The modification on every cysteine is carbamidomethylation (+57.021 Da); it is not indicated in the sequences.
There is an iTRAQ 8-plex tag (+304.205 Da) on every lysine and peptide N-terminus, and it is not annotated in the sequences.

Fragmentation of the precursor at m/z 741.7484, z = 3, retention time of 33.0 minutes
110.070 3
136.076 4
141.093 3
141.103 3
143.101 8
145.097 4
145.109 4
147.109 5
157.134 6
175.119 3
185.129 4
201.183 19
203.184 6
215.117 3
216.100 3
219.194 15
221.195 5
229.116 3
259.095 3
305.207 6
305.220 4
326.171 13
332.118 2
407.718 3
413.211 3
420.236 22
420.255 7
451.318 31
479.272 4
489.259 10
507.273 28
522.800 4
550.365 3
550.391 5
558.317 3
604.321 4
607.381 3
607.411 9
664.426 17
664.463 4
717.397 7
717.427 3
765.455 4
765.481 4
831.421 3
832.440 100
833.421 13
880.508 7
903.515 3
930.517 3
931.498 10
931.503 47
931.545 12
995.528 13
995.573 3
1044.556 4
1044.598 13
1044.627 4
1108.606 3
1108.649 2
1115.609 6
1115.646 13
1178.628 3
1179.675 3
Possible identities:
1) DSPLDVIAIN[Deamidated]DTGGVK, probability 0.99
Calculated monoisotopic mass: 2222.2256 Da; Precursor neutral mass: 2222.223 Da
Marked peaks:
* 157.134 = internal IA-CO
* 185.129 = internal IA
* 229.116 = internal LD
* 326.171 = internal PLD
* 420.236 = b1
* 451.318 = y1
* 479.272 = a2
* 489.259 = b2-H2O
* 507.273 = b2
* 550.391 = y2
* 604.321 = b3
* 607.411 = y3
* 664.426 = y4
* 717.397 = b4
* 765.481 = y5
* 832.440 = b5
* 880.508 = y6
* 903.515 = a6
* 931.503 = b6
* 995.528 = y7
* 1044.598 = b7
* 1108.606 = y8
* 1115.609 = b8
* 1179.675 = y9

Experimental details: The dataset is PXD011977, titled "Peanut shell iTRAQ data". The sample was prepared from Arachis hypogaea. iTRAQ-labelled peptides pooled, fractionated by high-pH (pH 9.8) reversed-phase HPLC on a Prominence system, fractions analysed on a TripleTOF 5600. Recorded for this sample: run type: fraction series; material: shell; extract: high-pH reversed-phase peptide fraction; itraq channels: mixed treatment conditions. Digest: trypsin. The mass spectrometer used for acquisition was TripleTOF 5600.